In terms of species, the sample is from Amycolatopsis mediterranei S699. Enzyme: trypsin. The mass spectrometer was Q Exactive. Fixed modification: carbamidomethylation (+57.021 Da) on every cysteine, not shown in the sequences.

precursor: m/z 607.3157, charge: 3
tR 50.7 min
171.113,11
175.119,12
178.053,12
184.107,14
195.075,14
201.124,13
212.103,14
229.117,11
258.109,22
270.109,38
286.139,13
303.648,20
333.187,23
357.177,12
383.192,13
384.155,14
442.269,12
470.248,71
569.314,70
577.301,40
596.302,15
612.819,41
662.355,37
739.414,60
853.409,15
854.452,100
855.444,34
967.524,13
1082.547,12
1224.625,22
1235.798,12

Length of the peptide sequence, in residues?
The peptide is 18 residues long.

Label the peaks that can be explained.
171.113 int VA | 175.119 y1 | 184.107 a2 | 195.075 b2-NH3 | 201.124 int DI-CO | 212.103 b2 | 229.117 int DI | 258.109 int AAD | 270.109 int PGD | 286.139 int GDI | 333.187 y3 | 357.177 int VAAD | 383.192 int PGDI | 384.155 b4 | 470.248 y4 | 569.314 y5 | 577.301 y11^2 | 596.302 b6 | 612.819 y12^2 | 662.355 y13^2 | 739.414 y7 | 853.409 b9 | 854.452 y8 | 967.524 y9 | 1082.547 y10 | 1224.625 y12

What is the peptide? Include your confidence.
1. NPGDIVAADIDGIVHSAR (0.99)

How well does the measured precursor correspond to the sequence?
Calc. m/z 607.3148, error +1.6 ppm.

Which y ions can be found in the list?
y1, y3, y4, y5, y7, y8, y9, y10, y11, y12 and y13.

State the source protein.
Malic enzyme (RAM_43745, A0A9R0UDR4), residues 284 to 301.

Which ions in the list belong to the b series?
b2, b4, b6 and b9.